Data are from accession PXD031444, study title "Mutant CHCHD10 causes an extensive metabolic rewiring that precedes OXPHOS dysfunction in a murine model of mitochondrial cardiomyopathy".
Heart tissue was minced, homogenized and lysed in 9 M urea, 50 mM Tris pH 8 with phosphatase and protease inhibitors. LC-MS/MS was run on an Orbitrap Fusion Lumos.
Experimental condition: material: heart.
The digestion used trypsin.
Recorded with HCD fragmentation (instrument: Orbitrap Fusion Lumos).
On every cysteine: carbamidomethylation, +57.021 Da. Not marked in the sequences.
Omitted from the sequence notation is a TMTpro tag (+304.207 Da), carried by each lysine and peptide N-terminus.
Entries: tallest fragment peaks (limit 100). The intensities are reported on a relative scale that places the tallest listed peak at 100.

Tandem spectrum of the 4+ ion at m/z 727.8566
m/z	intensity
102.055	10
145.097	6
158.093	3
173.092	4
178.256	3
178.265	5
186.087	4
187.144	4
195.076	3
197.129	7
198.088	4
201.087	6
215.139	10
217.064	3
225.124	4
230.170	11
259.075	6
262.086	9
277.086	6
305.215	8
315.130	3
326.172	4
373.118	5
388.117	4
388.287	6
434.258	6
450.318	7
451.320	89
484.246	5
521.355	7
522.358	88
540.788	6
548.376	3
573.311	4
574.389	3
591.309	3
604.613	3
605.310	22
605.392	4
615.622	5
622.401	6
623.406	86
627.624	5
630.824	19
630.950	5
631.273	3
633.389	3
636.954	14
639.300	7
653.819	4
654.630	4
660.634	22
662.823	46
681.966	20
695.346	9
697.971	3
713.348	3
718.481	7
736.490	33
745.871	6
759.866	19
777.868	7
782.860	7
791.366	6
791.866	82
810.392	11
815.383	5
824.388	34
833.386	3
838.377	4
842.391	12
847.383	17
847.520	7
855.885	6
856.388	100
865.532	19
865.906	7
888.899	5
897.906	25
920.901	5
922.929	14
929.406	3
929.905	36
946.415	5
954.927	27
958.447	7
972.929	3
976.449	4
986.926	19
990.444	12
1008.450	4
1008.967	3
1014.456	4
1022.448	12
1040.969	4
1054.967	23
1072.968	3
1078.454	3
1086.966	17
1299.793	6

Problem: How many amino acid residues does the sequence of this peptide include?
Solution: 19 amino acid residues.

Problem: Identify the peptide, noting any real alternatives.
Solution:
1. EM[+15.9949]TERLEDEEEM[+15.9949]NAELTAK - very high, 99%

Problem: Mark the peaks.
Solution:
imm(E)	102.06
int. TA-28	145.10
int. NA-28	158.09
int. TA	173.09
int. NA	186.09
int. LT-28	187.14
int. LT-18	197.13
int. AE	201.09
int. LT	215.14
int. EM[+15.9949]-18	259.08
int. M[+15.9949]N	262.09
int. EM[+15.9949]	277.09
cleaved tag	305.22
int. NAE	315.13
b1	434.26
y1	451.32
b5(2+)	484.25
y2	522.36
b6(2+)	540.79
b7(2+)	605.31
y3-18	605.39
y3	623.41
b8-18(2+)	653.82
b8(2+)	662.82
y4-18	718.48
y4	736.49
b10-18(2+)	782.86
b10(2+)	791.87
b11-18(2+)	847.38
y5-18	847.52
b11(2+)	856.39
y5	865.53
b12-18(2+)	920.90
b12(2+)	929.91
b13(2+)	986.93
b14(2+)	1022.45
b15-17(2+)	1078.45
b15(2+)	1086.97

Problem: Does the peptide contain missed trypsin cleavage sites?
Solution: The count is 1, after R5.